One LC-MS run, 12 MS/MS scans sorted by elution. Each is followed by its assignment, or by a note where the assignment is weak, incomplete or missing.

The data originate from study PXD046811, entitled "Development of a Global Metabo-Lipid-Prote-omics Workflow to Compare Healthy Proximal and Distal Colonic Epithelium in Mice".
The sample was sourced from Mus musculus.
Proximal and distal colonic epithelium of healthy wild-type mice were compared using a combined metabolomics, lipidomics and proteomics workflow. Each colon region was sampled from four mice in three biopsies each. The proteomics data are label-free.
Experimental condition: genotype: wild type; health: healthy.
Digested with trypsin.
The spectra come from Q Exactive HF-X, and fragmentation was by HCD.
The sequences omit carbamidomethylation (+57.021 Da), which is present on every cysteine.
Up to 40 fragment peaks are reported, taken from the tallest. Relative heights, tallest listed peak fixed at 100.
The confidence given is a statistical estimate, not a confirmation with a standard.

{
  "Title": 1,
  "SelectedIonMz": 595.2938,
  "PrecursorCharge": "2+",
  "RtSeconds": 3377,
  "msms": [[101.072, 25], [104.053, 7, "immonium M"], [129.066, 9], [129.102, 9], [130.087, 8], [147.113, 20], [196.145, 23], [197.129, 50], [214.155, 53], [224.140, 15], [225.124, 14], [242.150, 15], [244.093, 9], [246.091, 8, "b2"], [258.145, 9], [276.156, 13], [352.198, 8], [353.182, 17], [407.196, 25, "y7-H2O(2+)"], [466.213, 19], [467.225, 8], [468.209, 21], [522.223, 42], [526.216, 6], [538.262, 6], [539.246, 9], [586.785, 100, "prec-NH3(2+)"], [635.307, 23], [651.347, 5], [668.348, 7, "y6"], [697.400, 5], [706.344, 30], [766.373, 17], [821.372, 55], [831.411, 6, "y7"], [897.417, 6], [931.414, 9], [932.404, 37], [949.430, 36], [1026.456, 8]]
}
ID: MNLYGLHEGR (leaning, 75%); else EEREKNQEK (doubtful, 10%)
Different peptides fit this precursor.
Apparently also in the isolation window: QIQDAIDMEK (2+, m/z 595.79): 147.113 -> y1; 242.150 -> b2; 276.156 -> y2; 522.223 -> y4; 635.307 -> y5; 706.344 -> y6; 821.372 -> y7; 949.430 -> y8

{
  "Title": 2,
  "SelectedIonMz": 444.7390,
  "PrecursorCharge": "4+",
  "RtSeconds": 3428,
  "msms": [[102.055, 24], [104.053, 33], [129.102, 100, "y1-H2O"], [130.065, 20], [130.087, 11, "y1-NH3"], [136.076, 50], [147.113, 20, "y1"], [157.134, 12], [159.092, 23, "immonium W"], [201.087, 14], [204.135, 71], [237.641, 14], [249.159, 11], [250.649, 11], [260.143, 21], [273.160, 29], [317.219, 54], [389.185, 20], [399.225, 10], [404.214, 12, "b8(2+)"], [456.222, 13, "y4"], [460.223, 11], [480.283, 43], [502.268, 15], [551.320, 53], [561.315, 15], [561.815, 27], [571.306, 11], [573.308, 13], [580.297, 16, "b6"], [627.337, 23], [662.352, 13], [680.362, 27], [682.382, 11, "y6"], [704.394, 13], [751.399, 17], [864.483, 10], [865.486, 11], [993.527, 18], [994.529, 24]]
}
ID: HRGASAINWTLIHGDK (fairly confident, 90%)
Formula: C78H122N26O22
Explained intensity: 22%
Organism: Mus musculus

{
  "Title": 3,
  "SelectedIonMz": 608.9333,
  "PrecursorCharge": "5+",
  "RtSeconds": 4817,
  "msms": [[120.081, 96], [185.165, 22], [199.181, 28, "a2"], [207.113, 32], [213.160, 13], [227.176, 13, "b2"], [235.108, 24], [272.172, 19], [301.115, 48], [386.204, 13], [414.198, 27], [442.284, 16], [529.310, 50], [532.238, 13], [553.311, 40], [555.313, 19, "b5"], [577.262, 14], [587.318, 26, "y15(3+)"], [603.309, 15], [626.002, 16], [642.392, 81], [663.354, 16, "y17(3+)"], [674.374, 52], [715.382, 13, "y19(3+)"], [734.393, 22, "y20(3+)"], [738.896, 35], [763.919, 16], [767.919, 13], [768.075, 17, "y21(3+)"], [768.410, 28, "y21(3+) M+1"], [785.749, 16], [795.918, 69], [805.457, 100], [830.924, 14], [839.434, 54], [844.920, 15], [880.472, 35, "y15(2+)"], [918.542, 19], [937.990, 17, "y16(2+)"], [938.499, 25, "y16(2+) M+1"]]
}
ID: LLEAQIATGGVIDPVHSHRVPVDVAYQR (fairly confident, 90%)
Formula: C135H218N40O40
Explained intensity: 22%
Organism: Mus musculus
Apparently also in the isolation window: DANLYISGLPR (2+, m/z 609.83): 272.172 -> y2; 301.115 -> b3; 414.198 -> b4; 529.310 -> y5; 577.262 -> b5; 642.392 -> y6; 805.457 -> y7; 918.542 -> y8

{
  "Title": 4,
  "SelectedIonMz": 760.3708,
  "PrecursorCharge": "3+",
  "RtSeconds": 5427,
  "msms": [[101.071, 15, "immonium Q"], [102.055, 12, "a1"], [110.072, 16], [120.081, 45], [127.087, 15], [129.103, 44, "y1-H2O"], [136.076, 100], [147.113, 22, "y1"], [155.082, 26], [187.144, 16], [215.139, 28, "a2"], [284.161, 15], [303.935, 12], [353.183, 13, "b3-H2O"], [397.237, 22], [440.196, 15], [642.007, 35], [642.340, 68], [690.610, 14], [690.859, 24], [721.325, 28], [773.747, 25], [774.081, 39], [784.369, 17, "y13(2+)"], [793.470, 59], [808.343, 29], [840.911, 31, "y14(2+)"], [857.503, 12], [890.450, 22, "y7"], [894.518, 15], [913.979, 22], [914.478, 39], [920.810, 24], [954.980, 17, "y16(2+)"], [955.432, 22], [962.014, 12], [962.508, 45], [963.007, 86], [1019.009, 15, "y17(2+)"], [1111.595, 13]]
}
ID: ELQEVITMTSQELEESREK (fairly confident, 90%)
Formula: C94H159N25O38S
Explained intensity: 21%
Organism: Mus musculus

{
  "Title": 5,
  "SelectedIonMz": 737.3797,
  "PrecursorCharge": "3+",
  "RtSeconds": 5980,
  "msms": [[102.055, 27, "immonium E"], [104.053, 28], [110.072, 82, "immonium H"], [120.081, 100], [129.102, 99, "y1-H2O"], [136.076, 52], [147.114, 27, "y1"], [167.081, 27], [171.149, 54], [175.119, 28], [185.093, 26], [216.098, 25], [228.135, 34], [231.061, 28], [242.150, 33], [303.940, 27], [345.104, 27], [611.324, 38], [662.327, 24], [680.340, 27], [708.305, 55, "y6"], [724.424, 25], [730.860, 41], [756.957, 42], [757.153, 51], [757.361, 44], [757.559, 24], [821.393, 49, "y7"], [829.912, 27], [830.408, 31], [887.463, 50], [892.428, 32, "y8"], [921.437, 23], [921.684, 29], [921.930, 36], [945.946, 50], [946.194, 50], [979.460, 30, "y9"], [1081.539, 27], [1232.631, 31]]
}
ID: QPHILLLDEATSALDTESEK (fairly confident, 90%)
Formula: C95H156N24O36
Explained intensity: 26%

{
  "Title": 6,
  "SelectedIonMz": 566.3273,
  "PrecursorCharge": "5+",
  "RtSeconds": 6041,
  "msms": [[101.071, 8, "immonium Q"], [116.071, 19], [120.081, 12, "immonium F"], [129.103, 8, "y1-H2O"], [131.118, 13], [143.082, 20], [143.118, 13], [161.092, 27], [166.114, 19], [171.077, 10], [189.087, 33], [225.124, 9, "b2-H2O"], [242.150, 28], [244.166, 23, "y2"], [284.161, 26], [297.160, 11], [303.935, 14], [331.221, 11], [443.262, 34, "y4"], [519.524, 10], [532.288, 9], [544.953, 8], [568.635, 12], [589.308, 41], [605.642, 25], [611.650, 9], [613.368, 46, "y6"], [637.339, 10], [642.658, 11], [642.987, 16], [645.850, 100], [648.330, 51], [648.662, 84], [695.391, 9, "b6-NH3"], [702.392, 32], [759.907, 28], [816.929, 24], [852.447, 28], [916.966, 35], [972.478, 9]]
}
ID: EIKEVIELPVKHPELFEALGIAQPK (tentative, 60%)

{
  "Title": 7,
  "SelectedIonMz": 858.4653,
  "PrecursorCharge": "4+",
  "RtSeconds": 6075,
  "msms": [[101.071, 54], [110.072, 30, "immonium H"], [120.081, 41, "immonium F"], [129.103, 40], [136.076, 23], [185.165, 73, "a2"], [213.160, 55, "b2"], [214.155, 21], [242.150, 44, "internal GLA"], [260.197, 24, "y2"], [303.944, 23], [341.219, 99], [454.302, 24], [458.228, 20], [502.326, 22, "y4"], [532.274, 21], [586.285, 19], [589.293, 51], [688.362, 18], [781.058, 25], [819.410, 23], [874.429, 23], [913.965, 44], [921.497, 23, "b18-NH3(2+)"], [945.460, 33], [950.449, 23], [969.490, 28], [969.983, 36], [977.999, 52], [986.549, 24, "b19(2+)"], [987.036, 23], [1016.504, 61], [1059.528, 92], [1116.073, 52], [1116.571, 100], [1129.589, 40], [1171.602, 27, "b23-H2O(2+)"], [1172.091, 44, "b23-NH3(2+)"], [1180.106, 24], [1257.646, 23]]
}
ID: IVVHMAHALKPGEFGLASICNGGGGASALLIEKL (tentative, 60%)

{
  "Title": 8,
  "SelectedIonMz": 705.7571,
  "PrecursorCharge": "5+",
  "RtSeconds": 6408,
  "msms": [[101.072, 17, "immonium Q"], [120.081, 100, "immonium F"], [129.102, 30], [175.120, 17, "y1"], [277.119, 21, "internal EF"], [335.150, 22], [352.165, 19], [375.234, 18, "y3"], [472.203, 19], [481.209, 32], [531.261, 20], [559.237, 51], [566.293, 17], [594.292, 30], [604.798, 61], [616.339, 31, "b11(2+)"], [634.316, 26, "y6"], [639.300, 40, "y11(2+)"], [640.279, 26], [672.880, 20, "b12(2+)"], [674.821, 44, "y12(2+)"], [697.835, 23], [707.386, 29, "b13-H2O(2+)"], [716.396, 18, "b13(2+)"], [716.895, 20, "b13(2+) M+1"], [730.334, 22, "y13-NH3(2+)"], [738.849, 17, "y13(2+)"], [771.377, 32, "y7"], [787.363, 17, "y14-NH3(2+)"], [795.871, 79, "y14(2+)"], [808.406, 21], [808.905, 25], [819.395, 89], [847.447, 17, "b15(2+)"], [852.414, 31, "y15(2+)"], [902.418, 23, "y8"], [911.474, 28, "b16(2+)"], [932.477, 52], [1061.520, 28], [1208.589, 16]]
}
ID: KIKVDEFVTGNLSFDQINQAFDLMHSGDSIR (fairly confident, 90%)
Formula: C155H242N42O50S
Explained intensity: 53%
Organism: Mus musculus

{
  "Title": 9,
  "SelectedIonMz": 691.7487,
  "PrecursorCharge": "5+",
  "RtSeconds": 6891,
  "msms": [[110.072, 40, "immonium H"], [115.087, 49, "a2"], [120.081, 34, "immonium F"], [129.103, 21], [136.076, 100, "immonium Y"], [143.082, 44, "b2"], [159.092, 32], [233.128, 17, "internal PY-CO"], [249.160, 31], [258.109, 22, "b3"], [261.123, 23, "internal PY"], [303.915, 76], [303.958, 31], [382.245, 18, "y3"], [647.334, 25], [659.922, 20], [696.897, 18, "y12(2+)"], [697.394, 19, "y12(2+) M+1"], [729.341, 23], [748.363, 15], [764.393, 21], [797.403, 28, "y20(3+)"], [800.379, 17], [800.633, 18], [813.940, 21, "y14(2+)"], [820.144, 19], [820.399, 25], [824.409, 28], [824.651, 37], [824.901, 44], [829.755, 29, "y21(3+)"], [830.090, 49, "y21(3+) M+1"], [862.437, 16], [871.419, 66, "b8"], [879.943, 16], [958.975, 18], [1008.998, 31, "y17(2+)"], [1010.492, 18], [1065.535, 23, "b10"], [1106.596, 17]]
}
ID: AADEEKINPPPYLTCESFPHAVDHILQHLL (fairly confident, 90%)
Formula: C156H236N40O47S
Explained intensity: 53%
Organism: Mus musculus

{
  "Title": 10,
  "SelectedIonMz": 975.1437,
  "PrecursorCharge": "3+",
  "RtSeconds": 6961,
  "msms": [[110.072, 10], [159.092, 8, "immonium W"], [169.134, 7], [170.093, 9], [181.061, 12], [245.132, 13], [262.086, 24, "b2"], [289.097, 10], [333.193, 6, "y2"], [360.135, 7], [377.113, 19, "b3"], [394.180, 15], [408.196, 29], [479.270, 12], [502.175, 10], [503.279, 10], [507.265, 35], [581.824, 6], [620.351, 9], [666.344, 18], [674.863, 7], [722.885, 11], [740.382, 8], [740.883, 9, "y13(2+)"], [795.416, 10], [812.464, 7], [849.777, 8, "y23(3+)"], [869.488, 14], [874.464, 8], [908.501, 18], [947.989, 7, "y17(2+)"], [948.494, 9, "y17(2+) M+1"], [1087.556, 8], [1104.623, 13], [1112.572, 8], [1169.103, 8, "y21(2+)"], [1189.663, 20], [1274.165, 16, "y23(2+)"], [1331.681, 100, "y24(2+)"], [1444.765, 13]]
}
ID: NM[+15.9949]DPLNDNVTSLLNASSDKFVADLWK (tentative, 60%)
Apparently also in the isolation window: IMYVLPFSMGPVGSPLSR (2+, m/z 976.01): 245.132 -> b2; 408.196 -> b3; 507.265 -> b4; 620.351 -> b5; 812.464 -> y8; 869.488 -> y9; 1087.556 -> y11; 1444.765 -> y14

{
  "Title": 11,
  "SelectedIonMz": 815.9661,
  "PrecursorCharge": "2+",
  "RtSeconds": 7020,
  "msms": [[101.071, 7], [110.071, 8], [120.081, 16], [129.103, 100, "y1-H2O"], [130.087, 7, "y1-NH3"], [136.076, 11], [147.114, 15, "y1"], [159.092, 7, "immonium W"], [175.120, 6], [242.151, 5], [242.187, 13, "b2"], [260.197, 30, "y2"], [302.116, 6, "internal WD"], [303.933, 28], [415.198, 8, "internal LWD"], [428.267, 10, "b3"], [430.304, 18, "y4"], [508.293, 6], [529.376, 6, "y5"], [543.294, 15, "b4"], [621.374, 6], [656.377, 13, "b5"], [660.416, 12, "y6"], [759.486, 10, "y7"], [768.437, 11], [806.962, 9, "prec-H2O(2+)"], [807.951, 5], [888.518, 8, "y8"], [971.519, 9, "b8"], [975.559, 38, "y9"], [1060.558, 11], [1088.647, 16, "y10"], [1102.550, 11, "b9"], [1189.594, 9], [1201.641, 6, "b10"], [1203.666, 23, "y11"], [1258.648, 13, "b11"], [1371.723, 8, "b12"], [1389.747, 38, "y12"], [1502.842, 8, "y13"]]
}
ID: KLWDISEVMVGILK (confident, 99%)
Formula: C76H127N17O20S
Explained intensity: 78%
Organism: Mus musculus

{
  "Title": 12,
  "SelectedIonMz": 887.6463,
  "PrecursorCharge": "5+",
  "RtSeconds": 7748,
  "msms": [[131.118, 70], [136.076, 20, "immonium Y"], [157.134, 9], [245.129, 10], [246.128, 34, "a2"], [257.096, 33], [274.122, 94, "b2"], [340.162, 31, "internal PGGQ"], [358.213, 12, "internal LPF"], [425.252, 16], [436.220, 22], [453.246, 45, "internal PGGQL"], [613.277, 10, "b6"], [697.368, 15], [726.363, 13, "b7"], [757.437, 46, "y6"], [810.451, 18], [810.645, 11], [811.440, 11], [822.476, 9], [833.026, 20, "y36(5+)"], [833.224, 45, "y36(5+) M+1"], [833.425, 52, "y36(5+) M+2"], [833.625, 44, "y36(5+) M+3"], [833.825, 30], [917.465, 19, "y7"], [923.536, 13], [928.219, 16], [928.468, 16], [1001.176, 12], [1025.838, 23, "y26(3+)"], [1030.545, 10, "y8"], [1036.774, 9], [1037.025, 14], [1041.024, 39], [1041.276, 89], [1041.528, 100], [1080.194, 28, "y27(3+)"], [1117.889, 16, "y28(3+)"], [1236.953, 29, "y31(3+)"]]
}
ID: LCPGGQLPFLLYGTEVHTDTNKIEEFLEAMLCPPRYPK (tentative, 60%)